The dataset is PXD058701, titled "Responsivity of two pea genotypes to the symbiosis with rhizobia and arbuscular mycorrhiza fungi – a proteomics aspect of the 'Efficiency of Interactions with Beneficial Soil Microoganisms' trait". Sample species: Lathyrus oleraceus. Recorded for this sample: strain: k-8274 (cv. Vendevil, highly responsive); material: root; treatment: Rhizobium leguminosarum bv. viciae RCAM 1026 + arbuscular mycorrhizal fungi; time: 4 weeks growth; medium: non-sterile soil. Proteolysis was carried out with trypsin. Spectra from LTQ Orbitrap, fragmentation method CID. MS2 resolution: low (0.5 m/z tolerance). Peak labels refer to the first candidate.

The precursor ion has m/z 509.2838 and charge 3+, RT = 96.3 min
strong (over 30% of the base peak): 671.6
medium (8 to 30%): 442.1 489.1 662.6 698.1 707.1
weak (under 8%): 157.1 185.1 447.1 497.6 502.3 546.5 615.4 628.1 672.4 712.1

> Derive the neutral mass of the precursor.
The value is 1524.830 Da, the product of (m/z − 1.00728) and 3.

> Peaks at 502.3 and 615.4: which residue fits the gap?
The residue mass of leucine or isoleucine (L/I) is 113.1, which matches the gap of 113.1.

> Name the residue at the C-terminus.
It is lysine (K).

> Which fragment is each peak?
502.3 [y4] | 615.4 [y5] | 546.5 [y9++] | 628.1 [y10++] | 671.6 [y11++] | 707.1 [y12++] | 185.1 [b2] | 662.6 [y11-H2O++] | 442.1 [y11-H2O+++] | 698.1 [y12-H2O++] | 489.1 [b5-NH3]

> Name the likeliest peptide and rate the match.
LASYAQNYINKLK
Conf.: 99%

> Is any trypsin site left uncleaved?
It contains 1, located after K11.

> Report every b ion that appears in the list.
b2.